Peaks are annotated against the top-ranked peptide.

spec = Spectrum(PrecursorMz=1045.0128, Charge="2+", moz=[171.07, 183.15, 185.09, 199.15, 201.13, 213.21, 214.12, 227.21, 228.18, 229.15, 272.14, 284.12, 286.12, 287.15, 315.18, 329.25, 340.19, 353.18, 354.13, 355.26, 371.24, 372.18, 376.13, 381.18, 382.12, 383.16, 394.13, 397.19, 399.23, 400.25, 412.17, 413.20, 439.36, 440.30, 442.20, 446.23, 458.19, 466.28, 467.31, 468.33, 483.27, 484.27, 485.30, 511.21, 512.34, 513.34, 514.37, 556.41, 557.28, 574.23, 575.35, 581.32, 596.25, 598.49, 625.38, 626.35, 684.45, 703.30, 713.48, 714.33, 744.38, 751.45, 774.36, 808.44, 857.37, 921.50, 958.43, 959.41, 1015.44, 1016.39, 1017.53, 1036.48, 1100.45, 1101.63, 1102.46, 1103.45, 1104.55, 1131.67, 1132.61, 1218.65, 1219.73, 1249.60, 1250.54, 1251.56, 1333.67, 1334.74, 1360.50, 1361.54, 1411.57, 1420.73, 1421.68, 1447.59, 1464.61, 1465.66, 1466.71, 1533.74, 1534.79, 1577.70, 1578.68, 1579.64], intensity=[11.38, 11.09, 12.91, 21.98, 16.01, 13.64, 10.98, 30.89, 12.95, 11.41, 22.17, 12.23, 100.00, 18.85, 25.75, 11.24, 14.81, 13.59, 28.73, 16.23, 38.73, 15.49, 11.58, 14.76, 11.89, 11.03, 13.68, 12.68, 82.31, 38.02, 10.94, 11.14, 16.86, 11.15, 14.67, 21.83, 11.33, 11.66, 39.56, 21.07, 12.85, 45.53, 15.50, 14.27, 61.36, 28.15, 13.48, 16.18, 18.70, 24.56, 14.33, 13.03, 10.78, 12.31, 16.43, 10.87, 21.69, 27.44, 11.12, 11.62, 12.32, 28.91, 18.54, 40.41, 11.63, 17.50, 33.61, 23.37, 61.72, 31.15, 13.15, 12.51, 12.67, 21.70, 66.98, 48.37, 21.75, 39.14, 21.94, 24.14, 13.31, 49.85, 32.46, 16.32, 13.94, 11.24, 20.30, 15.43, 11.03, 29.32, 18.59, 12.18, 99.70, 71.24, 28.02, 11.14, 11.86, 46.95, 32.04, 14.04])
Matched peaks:
171.07,b2+
286.12,b3+
315.18,y2+
371.24,a4+
381.18,b4-H2O+
399.23,b4+
446.23,y3+
484.27,a5+
512.34,b5+
513.34,b5+ isotope
574.23,y4+
625.38,b6+
684.45,a7+
703.30,y5+
774.36,y6+
958.43,y8+
959.41,y8+ isotope
1015.44,y9+
1016.39,y9+ isotope
1102.46,y10+
1103.45,y10+ isotope
1131.67,b11+
1132.61,b11+ isotope
1249.60,y11+
1250.54,y11+ isotope
1447.59,y13-NH3+
1464.61,y13+
1465.66,y13+ isotope
1577.70,y14+
1578.68,y14+ isotope
Candidate sequences:
- LGDLLISQFSGPSAEQMC[Carbamidomethyl]K[Label:13C(6)15N(2)] - 99%
Mods: carbamidomethylation on C18 and a heavy SILAC label on K19 | Formula: C83[13C]6H145N21[15N]2O30S2 | Theoretical neutral mass: 2088.0111 Da | Precursor mass error: -0.0 ppm | Source protein: Rho guanine nucleotide exchange factor 2 (ARHGEF2, Q92974) | Residues: 318-336 | Neutral mass: 2088.011 Da

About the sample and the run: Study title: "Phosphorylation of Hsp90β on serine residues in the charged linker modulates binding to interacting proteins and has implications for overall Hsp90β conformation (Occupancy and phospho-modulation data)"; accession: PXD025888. organism=Homo sapiens. These spectra were measured on Orbitrap Fusion. The fragment scans are low resolution (about ±0.5 m/z).